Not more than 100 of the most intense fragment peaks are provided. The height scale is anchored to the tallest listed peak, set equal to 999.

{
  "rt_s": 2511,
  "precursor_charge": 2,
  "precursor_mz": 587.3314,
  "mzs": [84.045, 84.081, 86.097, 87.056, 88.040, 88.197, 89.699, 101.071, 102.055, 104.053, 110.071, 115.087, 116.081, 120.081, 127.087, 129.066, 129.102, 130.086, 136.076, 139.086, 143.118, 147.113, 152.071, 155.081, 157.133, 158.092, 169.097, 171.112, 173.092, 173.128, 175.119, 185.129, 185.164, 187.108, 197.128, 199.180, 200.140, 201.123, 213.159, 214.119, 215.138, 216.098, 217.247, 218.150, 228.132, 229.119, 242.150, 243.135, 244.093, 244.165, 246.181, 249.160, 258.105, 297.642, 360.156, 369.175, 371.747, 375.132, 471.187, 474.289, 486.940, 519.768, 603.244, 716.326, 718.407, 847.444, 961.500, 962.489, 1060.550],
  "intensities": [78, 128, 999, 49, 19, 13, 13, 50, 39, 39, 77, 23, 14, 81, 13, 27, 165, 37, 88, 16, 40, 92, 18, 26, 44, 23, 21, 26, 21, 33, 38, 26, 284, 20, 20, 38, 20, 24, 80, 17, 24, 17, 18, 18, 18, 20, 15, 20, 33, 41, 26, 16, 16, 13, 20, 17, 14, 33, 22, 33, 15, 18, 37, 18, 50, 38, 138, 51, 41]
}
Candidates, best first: {"IVNEMLDLVK": "very high"}
PTMs: none
Theoretical neutral mass: 1172.6475 Da
Precursor error: +0.6 ppm
Intensity explained: 67%
Bond coverage: 7 of 9
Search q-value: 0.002
Protein match: Quaternary amine transport ATP-binding protein (opuBA, E6MIB7)
Position in protein: 113-122
Taxon: Pseudoramibacter alactolyticus
Order not fixed by the main ion series: M5-L6, D7-L8
Peak labels: 84.045 [immonium E-H2O]; 84.081 [immonium K-NH3]; 86.097 [immonium L/I]; 87.056 [immonium N]; 88.040 [immonium D]; 102.055 [immonium E]; 104.053 [immonium M]; 129.102 [y1-H2O]; 130.086 [y1-NH3]; 147.113 [y1]; 185.164 [a2]; 201.123 [LD-CO internal]; 213.159 [b2]; 214.119 [VN internal]; 216.098 [NE-CO internal]; 229.119 [LD internal]; 244.093 [NE internal]; 246.181 [y2]; 360.156 [MLD internal]; 375.132 [NEM internal]; 474.289 [y4]; 718.407 [y6]; 847.444 [y7]; 961.500 [y8]; 1060.550 [y9]

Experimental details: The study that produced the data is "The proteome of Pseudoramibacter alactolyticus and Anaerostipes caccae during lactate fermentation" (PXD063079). The study covers Anaerostipes caccae and Pseudoramibacter alactolyticus. Sample details: material: cells; time: mid-exponential phase. Digestion was done with trypsin. Measured on Q Exactive (HCD).